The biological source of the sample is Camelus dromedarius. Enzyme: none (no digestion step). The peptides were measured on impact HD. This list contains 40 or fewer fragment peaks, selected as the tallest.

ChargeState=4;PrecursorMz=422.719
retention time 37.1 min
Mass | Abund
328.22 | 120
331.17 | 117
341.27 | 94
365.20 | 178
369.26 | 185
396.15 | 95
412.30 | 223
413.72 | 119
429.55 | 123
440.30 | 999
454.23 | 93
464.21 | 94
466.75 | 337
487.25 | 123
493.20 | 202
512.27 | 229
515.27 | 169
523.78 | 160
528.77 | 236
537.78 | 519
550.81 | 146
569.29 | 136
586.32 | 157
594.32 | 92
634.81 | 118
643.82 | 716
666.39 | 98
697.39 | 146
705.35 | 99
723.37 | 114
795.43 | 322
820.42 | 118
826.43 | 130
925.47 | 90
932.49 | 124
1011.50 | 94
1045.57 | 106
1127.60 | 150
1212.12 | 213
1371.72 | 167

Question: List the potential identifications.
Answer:
1. ARHFGKEFTPDLQAA: confident, 99%

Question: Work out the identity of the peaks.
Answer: 365.20: b3; 413.72: b7 2+; 429.55: b11 3+; 487.25: b8 2+; 512.27: b4; 528.77: b9-H2O 2+; 537.78: b9 2+; 569.29: b5; 634.81: b11-H2O 2+; 643.82: b11 2+; 697.39: b6; 826.43: b7

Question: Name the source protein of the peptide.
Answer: Hemoglobin subunit beta (HBB, P68231), residues 116 to 130 (shared; other genes: 1).

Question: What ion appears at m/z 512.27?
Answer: It is b4 at m/z 512.27: the first 4 residues (ARHF), charge 1+.

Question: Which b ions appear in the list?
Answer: b3, b4, b5, b6, b7, b8, b9 and b11.